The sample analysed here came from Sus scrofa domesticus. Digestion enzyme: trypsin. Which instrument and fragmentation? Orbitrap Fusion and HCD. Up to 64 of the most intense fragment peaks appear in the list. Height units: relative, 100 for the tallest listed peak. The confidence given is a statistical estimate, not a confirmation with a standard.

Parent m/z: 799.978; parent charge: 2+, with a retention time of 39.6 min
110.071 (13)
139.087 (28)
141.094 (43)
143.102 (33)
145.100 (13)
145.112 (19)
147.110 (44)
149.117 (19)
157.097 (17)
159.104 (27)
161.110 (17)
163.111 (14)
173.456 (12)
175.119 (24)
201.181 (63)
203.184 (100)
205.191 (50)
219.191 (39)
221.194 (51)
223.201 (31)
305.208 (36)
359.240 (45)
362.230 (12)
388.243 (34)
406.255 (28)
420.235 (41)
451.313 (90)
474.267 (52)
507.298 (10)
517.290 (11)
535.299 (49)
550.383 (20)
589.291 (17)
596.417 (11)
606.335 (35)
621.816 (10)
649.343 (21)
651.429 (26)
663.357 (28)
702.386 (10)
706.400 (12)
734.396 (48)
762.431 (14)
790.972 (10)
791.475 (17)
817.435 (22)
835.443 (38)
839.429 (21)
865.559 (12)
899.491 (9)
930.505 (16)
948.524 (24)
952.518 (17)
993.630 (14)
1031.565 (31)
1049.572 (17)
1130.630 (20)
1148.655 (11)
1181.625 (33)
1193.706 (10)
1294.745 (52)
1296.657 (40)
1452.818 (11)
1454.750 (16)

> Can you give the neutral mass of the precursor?
Take the m/z, subtract 1.00728, multiply what remains by 2, and you get 1597.941 Da.

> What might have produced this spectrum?
1. [iTRAQ8plex]-TEAGATLTVK[iTRAQ8plex] [high]

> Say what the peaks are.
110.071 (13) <unassigned>
139.087 (28) <unassigned>
141.094 (43) <unassigned>
143.102 (33) <unassigned>
145.100 (13) <unassigned>
145.112 (19) <unassigned>
147.110 (44) <unassigned>
149.117 (19) <unassigned>
157.097 (17) <unassigned>
159.104 (27) <unassigned>
161.110 (17) <unassigned>
163.111 (14) <unassigned>
173.456 (12) <unassigned>
175.119 (24) <unassigned>
201.181 (63) <unassigned>
203.184 (100) <unassigned>
205.191 (50) <unassigned>
219.191 (39) <unassigned>
221.194 (51) <unassigned>
223.201 (31) <unassigned>
305.208 (36) <unassigned>
359.240 (45) <unassigned>
362.230 (12) <unassigned>
388.243 (34) <unassigned>
406.255 (28) <b1>
420.235 (41) <unassigned>
451.313 (90) <y1>
474.267 (52) <unassigned>
507.298 (10) <a2>
517.290 (11) <b2-H2O>
535.299 (49) <b2>
550.383 (20) <y2>
589.291 (17) <unassigned>
596.417 (11) <unassigned>
606.335 (35) <b3>
621.816 (10) <unassigned>
649.343 (21) <unassigned>
651.429 (26) <y3>
663.357 (28) <b4>
702.386 (10) <unassigned>
706.400 (12) <a5>
734.396 (48) <b5>
762.431 (14) <unassigned>
790.972 (10) <p-H2O^2>
791.475 (17) <p-H2O^2+i>
817.435 (22) <b6-H2O>
835.443 (38) <b6>
839.429 (21) <unassigned>
865.559 (12) <y5>
899.491 (9) <unassigned>
930.505 (16) <b7-H2O>
948.524 (24) <b7>
952.518 (17) <unassigned>
993.630 (14) <unassigned>
1031.565 (31) <b8-H2O>
1049.572 (17) <b8>
1130.630 (20) <b9-H2O>
1148.655 (11) <unassigned>
1181.625 (33) <unassigned>
1193.706 (10) <y9>
1294.745 (52) <unassigned>
1296.657 (40) <unassigned>
1452.818 (11) <unassigned>
1454.750 (16) <unassigned>

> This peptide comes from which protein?
Myosin-2 (MYH2, Q9TV63), residues 64 to 73 (shared; other genes: 10).

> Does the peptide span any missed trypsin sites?
None were missed.